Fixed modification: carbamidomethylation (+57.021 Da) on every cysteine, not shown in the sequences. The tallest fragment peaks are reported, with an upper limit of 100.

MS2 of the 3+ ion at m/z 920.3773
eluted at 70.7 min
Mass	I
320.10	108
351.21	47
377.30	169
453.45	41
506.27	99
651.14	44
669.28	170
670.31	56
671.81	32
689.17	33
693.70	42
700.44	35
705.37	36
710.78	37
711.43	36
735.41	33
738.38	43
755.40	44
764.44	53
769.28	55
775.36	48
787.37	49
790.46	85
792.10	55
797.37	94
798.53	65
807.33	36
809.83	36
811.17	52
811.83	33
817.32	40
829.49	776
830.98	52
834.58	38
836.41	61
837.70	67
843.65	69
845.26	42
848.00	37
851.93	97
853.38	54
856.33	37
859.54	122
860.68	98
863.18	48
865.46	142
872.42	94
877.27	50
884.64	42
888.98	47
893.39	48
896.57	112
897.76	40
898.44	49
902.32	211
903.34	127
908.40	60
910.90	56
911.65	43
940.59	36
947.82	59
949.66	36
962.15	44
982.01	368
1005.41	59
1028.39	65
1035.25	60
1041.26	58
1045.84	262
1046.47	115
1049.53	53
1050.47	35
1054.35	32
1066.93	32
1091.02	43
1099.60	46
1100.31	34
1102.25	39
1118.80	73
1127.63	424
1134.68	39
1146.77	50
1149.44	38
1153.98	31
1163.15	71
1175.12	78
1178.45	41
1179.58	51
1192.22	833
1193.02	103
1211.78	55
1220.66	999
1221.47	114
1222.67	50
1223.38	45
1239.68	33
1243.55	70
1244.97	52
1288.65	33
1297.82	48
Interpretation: DECRGSCPTCPEDRLEQYEGPGF, 0.99
Elemental formula: C112H167N33O43S3; Calculated mass: 2758.1058 Da; Precursor mass error: +1.6 ppm; Matched intensity: 42%; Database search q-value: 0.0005; Order taken from the database: D1-S6, C7-C10, P11-E16, P21-F23
What each peak is:
| m/z | ion |
|---|---|
| 320.10 | y3 |
| 377.30 | y4 |
| 506.27 | y5 |
| 669.28 | y6 |
| 670.31 | y6 13C |
| 705.37 | b6 |
| 797.37 | y7 |
| 851.93 | b14-H2O²⁺ |
| 865.46 | b7 or b22³⁺ |
| 982.01 | b16²⁺ |
| 1045.84 | b17²⁺ |
| 1127.63 | b18²⁺ |
| 1192.22 | b19²⁺ |
| 1220.66 | b20²⁺ |
| 1223.38 | b10 |

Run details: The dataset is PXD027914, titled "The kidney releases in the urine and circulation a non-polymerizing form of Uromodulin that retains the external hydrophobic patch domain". Organism(s): Homo sapiens. Sample conditions: method: Orbitrap Fusion Lumos, chymotrypsin digest, CID. Digestion protease: chymotrypsin. Fragmentation was done with CID. Fragment tolerance: 0.5 m/z.